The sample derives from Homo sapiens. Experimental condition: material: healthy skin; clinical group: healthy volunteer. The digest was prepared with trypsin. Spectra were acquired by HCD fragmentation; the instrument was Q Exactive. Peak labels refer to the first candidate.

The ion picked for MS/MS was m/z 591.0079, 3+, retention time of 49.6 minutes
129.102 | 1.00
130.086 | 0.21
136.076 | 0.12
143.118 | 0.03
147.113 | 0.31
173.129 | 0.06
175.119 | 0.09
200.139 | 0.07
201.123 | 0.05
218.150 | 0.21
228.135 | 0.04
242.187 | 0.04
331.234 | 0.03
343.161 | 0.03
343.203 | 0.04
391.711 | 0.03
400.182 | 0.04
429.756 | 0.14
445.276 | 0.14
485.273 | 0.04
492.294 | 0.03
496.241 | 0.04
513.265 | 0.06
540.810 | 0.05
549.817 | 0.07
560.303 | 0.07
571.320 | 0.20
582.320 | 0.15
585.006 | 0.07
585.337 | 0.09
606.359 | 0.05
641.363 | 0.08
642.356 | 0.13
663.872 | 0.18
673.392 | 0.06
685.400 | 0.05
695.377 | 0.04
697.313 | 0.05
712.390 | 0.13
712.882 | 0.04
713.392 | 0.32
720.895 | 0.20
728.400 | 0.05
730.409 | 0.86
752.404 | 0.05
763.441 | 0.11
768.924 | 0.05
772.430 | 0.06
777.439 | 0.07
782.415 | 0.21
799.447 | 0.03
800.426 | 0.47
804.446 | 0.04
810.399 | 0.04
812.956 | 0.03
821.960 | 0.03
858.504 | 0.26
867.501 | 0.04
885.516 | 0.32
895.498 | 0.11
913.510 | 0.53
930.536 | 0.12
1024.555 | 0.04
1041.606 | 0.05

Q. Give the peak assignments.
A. 129.102 = y1-H2O; 130.086 = y1-NH3; 147.113 = y1; 173.129 = a2; 200.139 = y2-H2O; 201.123 = b2; 218.150 = y2; 228.135 = int NL; 242.187 = int LK; 331.234 = y3; 343.161 = int LN(+0.98)N; 391.711 = b8-H2O++; 400.182 = int GLN(+0.98)N; 429.756 = y8++; 445.276 = y4; 540.810 = b11-H2O++; 549.817 = b11++; 560.303 = y5; 571.320 = b5; 585.006 = precursor-H2O+++; 585.337 = precursor-NH3+++; 606.359 = b12++; 642.356 = b6; 663.872 = b13++; 673.392 = y6; 685.400 = a7; 695.377 = b7-H2O; 713.392 = b7; 720.895 = b14++; 730.409 = y7; 768.924 = b15-NH3++; 772.430 = a8; 777.439 = b15++; 782.415 = b8-H2O; 800.426 = b8; 804.446 = b16-NH3++; 812.956 = b16++; 858.504 = y8; 885.516 = a9; 895.498 = b9-H2O; 913.510 = b9; 1041.606 = b10

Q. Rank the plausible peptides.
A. ISRVDAASLKGLN(+0.98)NLAK
Certainty: firm, 98%

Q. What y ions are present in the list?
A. y1, y2, y3, y4, y5, y6, y7 and y8.

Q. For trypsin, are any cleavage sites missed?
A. Uncut after R3 and K10; total 2.

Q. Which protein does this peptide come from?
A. Decorin (DCN, P07585), residues 233 to 249.